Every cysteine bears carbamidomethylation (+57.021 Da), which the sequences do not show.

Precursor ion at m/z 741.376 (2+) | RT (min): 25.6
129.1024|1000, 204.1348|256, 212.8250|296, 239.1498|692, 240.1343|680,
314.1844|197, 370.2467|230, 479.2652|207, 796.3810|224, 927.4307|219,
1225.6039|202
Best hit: QKLNAMSTEFQGK
Certainty: 0.99
Not ruled out: none in contention
Mods: none
Molecular formula: C63H104N18O21S
Explained intensity: 93%
Matched peaks: 204.1348 (y2), 479.2652 (y4), 796.3810 (y7), 927.4307 (y8), 1225.6039 (y11), 370.2467 (b3), 129.1024 (y1-H2O), 314.1844 (y3-H2O), 239.1498 (b2-H2O), 240.1343 (b2-NH3)

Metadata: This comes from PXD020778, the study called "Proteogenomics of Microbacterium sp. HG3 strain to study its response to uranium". Sampled organism(s): Microbacterium sp. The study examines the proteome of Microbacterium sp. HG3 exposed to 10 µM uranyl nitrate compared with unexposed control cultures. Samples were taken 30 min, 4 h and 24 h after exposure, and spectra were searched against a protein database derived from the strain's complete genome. Sample details: strain: HG3. The sample was digested using trypsin. These spectra were measured on Q Exactive HF.